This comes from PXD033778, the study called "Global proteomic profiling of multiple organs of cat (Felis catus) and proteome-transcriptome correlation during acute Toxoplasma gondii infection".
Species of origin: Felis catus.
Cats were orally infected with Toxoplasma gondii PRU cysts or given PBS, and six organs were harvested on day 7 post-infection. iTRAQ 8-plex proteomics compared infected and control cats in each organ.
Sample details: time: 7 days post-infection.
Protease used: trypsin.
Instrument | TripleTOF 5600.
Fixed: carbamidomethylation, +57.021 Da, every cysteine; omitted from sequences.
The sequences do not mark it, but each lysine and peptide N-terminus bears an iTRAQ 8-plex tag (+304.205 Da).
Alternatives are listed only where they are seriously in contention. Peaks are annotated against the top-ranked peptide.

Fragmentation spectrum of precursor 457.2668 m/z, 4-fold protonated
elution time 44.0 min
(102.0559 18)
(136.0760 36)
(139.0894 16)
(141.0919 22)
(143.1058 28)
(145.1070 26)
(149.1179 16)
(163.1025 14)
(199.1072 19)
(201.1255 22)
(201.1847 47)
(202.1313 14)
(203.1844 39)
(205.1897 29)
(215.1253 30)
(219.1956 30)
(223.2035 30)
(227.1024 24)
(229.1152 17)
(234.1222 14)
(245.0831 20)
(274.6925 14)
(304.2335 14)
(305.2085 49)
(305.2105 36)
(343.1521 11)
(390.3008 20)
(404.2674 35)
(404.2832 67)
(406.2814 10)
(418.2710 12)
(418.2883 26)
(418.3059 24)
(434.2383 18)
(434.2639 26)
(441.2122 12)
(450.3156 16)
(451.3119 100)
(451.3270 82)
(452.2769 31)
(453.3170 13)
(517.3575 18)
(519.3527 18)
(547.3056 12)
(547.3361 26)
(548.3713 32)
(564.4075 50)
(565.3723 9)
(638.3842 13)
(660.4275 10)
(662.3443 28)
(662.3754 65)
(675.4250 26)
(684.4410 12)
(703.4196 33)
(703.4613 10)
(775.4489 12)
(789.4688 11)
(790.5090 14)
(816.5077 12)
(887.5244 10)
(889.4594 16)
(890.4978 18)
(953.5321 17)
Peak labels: [(451.31, "y1"), (564.41, "y2"), (547.34, "b2"), (660.43, "b3"), (775.45, "b4"), (390.30, "a1"), (519.35, "a2"), (102.06, "Imm-E"), (305.21, "tag ion")]
Peptide call: LEIDIENMLK (confidence 0.65)
Observed mass: 1825.038 Da